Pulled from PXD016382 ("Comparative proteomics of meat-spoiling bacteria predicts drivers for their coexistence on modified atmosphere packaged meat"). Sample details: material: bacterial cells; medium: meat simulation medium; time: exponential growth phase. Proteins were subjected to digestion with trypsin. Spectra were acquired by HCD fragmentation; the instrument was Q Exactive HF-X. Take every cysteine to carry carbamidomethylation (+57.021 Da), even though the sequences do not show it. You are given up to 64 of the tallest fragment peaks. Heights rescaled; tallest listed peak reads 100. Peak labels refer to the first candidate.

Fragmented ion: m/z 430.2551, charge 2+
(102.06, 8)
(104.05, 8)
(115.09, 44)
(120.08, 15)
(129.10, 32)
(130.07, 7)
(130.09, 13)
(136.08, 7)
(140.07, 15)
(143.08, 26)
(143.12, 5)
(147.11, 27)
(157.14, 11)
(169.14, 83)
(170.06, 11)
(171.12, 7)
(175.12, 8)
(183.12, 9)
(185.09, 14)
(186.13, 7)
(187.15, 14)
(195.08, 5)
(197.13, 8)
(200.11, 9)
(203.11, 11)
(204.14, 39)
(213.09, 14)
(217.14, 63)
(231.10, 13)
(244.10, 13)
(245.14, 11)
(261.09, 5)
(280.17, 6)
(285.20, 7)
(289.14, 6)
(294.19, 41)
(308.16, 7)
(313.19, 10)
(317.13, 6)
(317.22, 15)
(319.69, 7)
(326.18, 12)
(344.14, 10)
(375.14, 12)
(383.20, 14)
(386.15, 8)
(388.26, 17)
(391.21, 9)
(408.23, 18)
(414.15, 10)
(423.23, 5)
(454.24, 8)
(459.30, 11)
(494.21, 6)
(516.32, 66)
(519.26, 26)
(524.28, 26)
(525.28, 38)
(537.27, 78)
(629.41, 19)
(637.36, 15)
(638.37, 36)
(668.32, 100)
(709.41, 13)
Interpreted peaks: 147.11: y1, 204.14: y2, 317.22: y3, 388.26: y4, 459.30: y5, 516.32: y6, 629.41: y7, 231.10: b2, 129.10: y1-H2O, 130.09: y1-NH3, 186.13: y2-H2O, 213.09: b2-H2O, 326.18: b3-H2O, 383.20: b4-H2O, 454.24: b5-H2O, 102.06: a1, 203.11: a2, 200.11: int. GAA, 313.19: int. LGAA
Match: ETLGAAIGK
Confidence: 0.99
Runners-up: none close
Chemical formula: C37H66N10O13; Cleavages seen: 7 of 8; Protein match: K-turn RNA binding protein (rulQ, A0A1D2KQW7); Protein positions: 71-79; Species: Brochothrix thermosphacta; Precursor neutral mass: 858.496 Da; Residues the ladder does not order: E1-T2